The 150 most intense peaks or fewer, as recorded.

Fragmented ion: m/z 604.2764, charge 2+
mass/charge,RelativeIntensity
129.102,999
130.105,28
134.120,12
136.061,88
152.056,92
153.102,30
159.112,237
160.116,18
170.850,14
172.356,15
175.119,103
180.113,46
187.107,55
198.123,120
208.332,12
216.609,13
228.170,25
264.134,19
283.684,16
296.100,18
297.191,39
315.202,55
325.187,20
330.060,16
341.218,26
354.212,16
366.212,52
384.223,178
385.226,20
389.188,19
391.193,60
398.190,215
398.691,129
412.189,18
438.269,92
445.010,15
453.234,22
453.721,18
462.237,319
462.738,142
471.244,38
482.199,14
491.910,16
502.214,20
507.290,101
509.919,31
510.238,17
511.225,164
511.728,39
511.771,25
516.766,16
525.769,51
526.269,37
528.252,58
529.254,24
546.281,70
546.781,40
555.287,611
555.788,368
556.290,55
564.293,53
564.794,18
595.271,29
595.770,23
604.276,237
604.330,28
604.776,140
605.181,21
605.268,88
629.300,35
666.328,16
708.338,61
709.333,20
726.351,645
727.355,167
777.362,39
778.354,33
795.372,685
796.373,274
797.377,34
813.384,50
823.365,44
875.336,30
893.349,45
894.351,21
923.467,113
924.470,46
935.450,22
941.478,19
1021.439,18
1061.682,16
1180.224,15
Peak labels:
- 175.12: y(1)
- 391.19: y(3)
- 528.25: y(4)
- 629.30: y(5)
- 726.35: y(6)
- 893.35: y(7)
- 1021.44: y(8)
- 511.23: y(8)(2+)
- 187.11: b(2)
- 315.20: b(3)
- 482.20: b(4)
- 510.24: y(4)-18
- 708.34: y(6)-18
- 795.37: y(7)-98
- 875.34: y(7)-18
- 398.19: y(7)-98(2+)
- 923.47: y(8)-98
- 462.24: y(8)-98(2+)
- 511.77: y(9)-98(2+)
- 297.19: b(3)-18
- 384.22: b(4)-98
- 935.45: b(9)-98
- 159.11: a(2)
- 555.29: precursor-98(2+)
- 595.27: precursor-18(2+)
- 604.28: precursor(2+)
- 228.17: int. VK
- 296.10: int. KS[Phospho]
- 160.12: a(2)+i
- 385.23: b(4)-98+i
- 398.69: y(7)-98(2+)+i
- 462.74: y(8)-98(2+)+i
- 511.73: y(8)(2+)+i
- 529.25: y(4)+i
- 555.79: precursor-98(2+)+i
- 556.29: precursor-98(2+)+2i
- 595.77: precursor-18(2+)+i
- 604.78: precursor(2+)+i
- 727.36: y(6)+i
- 796.37: y(7)-98+i
- 797.38: y(7)-98+2i
- 894.35: y(7)+i
- 924.47: y(8)-98+i
First choice: SVKS[Phospho]PTHSER
Probability: 0.99
Modifications: phosphorylation on S4; Chemical formula: C46H79N16O20P; Monoisotopic mass: 1206.5394 Da; Error: -1.0 ppm; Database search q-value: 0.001; Source protein: Neurofilament protein (NF220, Q25388)

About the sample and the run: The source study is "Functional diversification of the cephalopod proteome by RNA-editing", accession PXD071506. The study's record names Homo sapiens and Doryteuthis pealeii. Peptides were generated by digestion with trypsin. Fragmentation was carried out by HCD, with Orbitrap Exploris 480 as the instrument.